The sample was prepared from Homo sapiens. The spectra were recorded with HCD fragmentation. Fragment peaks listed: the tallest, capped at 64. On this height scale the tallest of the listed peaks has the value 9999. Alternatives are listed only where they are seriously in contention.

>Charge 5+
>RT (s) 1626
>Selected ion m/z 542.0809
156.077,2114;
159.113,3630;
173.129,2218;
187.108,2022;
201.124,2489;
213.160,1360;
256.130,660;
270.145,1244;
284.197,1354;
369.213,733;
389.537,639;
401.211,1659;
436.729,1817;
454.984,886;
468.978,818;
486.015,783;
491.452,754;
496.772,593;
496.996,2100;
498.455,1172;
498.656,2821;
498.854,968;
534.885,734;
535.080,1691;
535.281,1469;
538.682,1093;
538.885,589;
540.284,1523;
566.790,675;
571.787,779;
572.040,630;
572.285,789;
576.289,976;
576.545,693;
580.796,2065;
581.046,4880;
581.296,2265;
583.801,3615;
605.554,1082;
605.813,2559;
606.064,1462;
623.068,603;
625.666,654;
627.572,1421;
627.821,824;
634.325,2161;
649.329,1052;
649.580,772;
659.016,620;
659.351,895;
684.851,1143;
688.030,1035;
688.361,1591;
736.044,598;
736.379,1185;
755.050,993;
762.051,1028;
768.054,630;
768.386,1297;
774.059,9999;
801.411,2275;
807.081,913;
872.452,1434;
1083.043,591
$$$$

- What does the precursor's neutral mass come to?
  With 1.00728 as the proton mass, (m/z − 1.00728) × 5 = 2705.368 Da.

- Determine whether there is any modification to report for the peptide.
  Negative.

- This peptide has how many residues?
  Residue count: 26.

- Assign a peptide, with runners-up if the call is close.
  LSSVGGGSSTIKYTTTSSSSRKSYKH
Estimated confidence: 99%

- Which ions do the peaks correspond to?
  156.077 = y1, 173.129 = a2, 201.124 = b2, 270.145 = b3-H2O, 369.213 = b4-H2O, 389.537 = y10+++, 496.772 = y8++, 540.284 = y9++, 583.801 = y10++, 634.325 = y11++, 659.016 = y17+++, 659.351 = y17+++ M+1, 684.851 = y12++, 688.030 = y18+++, 688.361 = y18+++ M+1, 736.044 = y20+++, 736.379 = y20+++ M+1, 755.050 = y21+++, 774.059 = y22+++, 807.081 = y23+++

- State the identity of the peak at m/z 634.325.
  m/z 634.325, ion y11++, the last 11 residues (TSSSSRKSYKH), charge 2+.

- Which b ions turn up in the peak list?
  b2.